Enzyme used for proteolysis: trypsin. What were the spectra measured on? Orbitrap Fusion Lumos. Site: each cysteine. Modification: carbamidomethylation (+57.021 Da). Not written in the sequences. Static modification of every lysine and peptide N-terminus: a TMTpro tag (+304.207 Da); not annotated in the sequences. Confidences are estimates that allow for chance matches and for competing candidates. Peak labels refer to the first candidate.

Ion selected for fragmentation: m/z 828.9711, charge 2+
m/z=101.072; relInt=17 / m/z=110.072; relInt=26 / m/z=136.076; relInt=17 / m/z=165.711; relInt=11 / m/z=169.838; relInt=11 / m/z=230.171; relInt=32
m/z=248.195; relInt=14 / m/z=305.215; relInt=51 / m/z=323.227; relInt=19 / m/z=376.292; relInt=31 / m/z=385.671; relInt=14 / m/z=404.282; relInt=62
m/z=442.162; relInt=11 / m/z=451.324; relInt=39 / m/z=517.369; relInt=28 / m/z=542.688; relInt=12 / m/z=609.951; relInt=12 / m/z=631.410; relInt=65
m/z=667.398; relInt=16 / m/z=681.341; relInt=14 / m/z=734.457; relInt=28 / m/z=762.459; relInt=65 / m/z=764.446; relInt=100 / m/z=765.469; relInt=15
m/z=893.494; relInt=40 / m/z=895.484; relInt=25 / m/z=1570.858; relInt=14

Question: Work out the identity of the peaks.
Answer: 451.324 -> y1 +K, 667.398 -> y3 +SE, 764.446 -> y4 +P, 895.484 -> y5 +M, 404.282 -> b1 +V, 517.369 -> b2 +L, 631.410 -> b3 +N, 762.459 -> b4 +M, 893.494 -> b5 +M, 376.292 -> a1, 734.457 -> a4, 305.215 -> tag ion

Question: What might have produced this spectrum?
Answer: VLNMMPSEK
Certainty: 99%

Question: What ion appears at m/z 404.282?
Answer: m/z 404.282 represents b1, namely the first residue (V), charge 1+.